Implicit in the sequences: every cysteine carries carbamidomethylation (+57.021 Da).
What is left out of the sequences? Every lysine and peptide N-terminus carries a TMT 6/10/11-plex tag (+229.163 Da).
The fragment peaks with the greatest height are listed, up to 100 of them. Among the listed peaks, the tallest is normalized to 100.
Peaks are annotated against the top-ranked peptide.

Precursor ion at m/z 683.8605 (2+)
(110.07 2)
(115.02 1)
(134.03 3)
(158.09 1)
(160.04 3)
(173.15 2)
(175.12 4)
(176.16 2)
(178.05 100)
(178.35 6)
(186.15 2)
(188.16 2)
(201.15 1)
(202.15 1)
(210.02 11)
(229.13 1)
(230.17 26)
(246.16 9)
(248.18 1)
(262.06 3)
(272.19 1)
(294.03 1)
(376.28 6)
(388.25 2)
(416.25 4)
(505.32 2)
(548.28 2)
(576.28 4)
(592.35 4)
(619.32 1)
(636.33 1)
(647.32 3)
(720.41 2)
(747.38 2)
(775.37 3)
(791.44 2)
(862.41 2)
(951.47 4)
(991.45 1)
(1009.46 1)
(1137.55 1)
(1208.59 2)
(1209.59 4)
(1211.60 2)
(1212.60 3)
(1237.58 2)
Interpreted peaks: 230.17 (tag ion), 376.28 (y1), 388.25 (a1), 416.25 (b1), 505.32 (y2), 548.28 (a2), 576.28 (b2), 592.35 (y3), 619.32 (a3), 647.32 (b3), 720.41 (y4), 747.38 (a4), 775.37 (b4), 791.44 (y5), 862.41 (b5), 951.47 (y6), 991.45 (b6)
Proposed peptide: WCAQSEK (99%)
Chemical formula: C54[13C]8H97N13[15N]2O17S
Calculated monoisotopic mass: 1365.7117 Da
Cleavages seen: 6 of 6
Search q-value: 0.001
Termini: one end was not made by the enzyme

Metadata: The study's record names Homo sapiens and Mus musculus. The sample: material: patient-derived xenograft tumor; clinical group: ER-positive breast cancer; fraction: 05. Protein cleavage by trypsin. Setup: LTQ Orbitrap, HCD.